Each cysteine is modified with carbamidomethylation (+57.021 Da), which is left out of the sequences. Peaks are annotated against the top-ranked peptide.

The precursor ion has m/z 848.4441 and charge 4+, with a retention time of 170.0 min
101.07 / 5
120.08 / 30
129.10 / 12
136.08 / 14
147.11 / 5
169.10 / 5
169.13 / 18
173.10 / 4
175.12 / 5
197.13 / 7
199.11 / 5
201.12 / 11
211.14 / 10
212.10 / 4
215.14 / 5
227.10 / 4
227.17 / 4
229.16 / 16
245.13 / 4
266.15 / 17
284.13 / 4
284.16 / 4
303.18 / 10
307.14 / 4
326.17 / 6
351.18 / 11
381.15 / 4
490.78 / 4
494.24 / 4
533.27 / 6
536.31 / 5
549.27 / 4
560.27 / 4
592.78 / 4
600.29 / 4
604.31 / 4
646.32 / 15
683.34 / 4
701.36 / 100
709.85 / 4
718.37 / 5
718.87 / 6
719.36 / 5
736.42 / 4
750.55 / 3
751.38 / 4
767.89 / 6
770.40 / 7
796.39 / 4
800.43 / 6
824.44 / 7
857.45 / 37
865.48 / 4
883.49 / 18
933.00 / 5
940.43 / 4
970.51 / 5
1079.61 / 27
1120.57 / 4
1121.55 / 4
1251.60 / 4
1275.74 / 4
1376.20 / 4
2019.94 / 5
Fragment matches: y1 175.12, y2 303.18, y4 533.27, y5 604.31, y6 701.36, y6++ 351.18, y7 800.43, y8 857.45, b2 211.14, b7 736.42, b8 883.49, b10 1079.61, b12 1275.74, b8-H2O 865.48, internal PA 169.10, internal PV-CO 169.13, internal PV 197.13, internal TP 199.11, internal PE 227.10, internal FP 245.13, internal PVS-H2O 266.15, internal PEG 284.13, internal PVS 284.16, internal PLD 326.17, internal PLPLD 536.31, internal PLDSF 560.27, Imm-Q 101.07, Imm-F 120.08
Top hit: IPLPLDSFPVPVSTPEGLGTSSNNLGVPATEQR selected as M+1
P(correct): 0.65
Other possibilities: IPLPLDSFPVPVSTPEGLGTSSN[Deamidated]NLGVPATEQR (0.15); IPLPLDSFPVPVSTPEGLGTSSNN[Deamidated]LGVPATEQR (0.10)

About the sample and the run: Taxon: Homo sapiens. The study identifies the protein content of purified human centrosomes. Two independently prepared centrosome fractions were analysed by nanoLC-MS/MS and their protein contents compared. The proteins underwent trypsin digestion. Note that fragmentation was by HCD.